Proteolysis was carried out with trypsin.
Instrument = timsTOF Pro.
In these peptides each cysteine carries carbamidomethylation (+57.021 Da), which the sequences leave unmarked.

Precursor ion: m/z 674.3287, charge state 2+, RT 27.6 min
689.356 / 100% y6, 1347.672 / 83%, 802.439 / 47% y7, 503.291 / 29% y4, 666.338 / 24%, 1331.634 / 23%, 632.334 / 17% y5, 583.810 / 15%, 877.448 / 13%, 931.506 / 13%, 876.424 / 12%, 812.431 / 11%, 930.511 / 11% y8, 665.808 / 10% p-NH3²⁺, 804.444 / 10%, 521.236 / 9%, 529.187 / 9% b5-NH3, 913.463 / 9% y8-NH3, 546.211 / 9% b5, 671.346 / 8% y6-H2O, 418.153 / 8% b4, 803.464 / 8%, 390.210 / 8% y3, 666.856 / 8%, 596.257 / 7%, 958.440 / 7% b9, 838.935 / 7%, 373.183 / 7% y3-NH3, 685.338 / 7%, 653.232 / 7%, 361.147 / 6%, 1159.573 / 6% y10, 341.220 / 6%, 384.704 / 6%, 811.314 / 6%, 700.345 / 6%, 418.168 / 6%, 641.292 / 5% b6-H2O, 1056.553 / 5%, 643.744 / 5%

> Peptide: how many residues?
12 residues long.

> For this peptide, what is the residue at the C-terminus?
Arginine (R)

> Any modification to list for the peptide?
No, nothing to report.

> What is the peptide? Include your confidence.
STDNQLGELSQR
Match probability: 99%

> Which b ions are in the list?
b4, b5 and b9.

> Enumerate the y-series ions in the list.
y3, y4, y5, y6, y7, y8 and y10.